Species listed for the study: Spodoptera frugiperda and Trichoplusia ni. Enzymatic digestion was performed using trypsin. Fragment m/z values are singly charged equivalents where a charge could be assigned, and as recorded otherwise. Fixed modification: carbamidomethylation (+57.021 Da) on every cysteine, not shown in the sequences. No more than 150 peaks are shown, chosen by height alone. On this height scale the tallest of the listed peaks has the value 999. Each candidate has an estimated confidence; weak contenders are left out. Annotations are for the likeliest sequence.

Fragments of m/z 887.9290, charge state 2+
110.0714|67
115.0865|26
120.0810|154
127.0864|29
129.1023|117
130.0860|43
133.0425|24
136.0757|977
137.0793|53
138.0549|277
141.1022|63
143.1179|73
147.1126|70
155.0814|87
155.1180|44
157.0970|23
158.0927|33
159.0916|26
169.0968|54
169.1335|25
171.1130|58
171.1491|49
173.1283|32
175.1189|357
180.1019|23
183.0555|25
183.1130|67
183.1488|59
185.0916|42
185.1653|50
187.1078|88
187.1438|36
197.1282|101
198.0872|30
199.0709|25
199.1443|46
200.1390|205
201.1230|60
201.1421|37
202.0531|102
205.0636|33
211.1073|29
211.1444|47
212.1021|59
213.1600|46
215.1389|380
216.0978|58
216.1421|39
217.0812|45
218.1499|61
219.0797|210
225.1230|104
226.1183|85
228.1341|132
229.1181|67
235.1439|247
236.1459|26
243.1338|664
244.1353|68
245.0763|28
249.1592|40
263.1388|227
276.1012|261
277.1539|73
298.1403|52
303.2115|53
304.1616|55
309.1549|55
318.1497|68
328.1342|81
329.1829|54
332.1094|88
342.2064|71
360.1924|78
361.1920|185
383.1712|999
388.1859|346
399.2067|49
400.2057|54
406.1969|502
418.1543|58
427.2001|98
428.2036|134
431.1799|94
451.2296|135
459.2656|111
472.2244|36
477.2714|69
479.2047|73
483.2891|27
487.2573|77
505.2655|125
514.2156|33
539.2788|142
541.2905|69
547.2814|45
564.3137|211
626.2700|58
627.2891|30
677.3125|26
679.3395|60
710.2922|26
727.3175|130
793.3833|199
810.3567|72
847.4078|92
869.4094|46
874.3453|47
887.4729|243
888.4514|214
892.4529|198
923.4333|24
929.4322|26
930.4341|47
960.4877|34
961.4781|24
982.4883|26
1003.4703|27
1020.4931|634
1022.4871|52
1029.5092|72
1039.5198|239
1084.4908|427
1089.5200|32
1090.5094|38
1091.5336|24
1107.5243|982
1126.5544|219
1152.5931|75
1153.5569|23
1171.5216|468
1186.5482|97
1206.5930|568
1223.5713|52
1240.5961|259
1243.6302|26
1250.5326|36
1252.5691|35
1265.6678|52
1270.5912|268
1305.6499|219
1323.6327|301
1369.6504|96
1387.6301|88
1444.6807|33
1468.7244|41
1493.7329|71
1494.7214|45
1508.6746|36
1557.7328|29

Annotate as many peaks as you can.
175.1189: y1 +R
479.2047: y4 +GSC
626.2700: y5 +F
727.3175: y6 +T
1084.4908: y9 +PLM[Oxidation]
1171.5216: y10 +S
1270.5912: y11 +V
1369.6504: y12 +V
243.1338: b2 +EL
406.1969: b3 +Y
505.2655: b4 +V
158.0927: y1-NH3
710.2922: y6-NH3
810.3567: y7-CH4SO
923.4333: y8-CH4SO
1020.4931: y9-CH4SO
1107.5243: y10-CH4SO
1206.5930: y11-CH4SO
1252.5691: y11-H2O
627.2891: y11-NH3++
1468.7244: y13-CH4SO
225.1230: b2-H2O
388.1859: b3-H2O
487.2573: b4-H2O
215.1389: a2
477.2714: a4
120.0810: imm. F
133.0425: imm. C(cam)
136.0757: imm. Y
137.0793: imm. Y 13C
216.1421: a2 13C
244.1353: b2 13C

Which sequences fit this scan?
ELYVVSPLM[Oxidation]TFGSCR
P(correct): 99%
Other contenders: none

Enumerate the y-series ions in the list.
y1, y4, y5, y6, y9, y10, y11 and y12.

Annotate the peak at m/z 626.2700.
m/z 626.2700 is assigned as y5, that is, the last 5 residues (FGSCR), charge 1+.

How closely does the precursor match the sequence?
A theoretical m/z of 887.9288 puts the error at +0.3 ppm.